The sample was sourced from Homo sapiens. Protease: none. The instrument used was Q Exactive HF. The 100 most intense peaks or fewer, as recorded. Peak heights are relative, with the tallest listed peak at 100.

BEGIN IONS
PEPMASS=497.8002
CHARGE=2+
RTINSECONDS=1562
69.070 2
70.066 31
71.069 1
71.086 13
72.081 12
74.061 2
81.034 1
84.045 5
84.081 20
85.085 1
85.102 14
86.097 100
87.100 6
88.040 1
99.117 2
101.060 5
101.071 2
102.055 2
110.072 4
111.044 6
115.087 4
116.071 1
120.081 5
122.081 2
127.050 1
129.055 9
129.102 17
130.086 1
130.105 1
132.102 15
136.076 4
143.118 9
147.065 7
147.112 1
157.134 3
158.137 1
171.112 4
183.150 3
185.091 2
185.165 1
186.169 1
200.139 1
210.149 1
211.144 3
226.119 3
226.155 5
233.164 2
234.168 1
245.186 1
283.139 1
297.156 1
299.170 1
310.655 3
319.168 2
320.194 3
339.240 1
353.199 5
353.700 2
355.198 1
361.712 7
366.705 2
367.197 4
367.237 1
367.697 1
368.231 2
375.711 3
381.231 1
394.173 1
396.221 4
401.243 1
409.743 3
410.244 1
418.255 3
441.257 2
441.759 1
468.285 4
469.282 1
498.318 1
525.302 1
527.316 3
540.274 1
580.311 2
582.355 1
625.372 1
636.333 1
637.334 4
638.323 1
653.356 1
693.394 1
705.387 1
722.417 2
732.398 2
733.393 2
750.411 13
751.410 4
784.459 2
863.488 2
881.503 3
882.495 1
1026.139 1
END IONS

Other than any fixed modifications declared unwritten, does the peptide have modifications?
Modifications to report: none.

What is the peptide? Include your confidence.
LPKEPQGII, probability 99%

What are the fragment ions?
132.102  y1
245.186  y2
527.316  y5
784.459  y7
881.503  y8
441.257  y8++
211.144  b2
339.240  b3
468.285  b4
693.394  b6
750.411  b7
375.711  b7++
863.488  b8
732.398  b7-H2O
366.705  b7-H2O++
367.197  b7-NH3++
183.150  a2
722.417  a7
143.118  internal-GI-CO
171.112  internal-GI
226.119  internal-PQ
226.155  internal-PK
283.139  internal-PQG
299.170  internal-QGI
355.198  internal-PKE
396.221  internal-PQGI
580.311  internal-PKEPQ
637.334  internal-PKEPQG
70.066  imm(P)
84.045  imm(E-H2O)
84.081  imm(K-NH3)
86.097  imm(L/I)
101.071  imm(Q)
102.055  imm(E)
71.069  imm(P) isotope
85.085  imm(K-NH3) isotope
87.100  imm(L/I) isotope
367.697  b7-NH3++ isotope
441.759  y8++ isotope
751.410  b7 isotope

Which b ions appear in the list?
b2, b3, b4, b6, b7 and b8.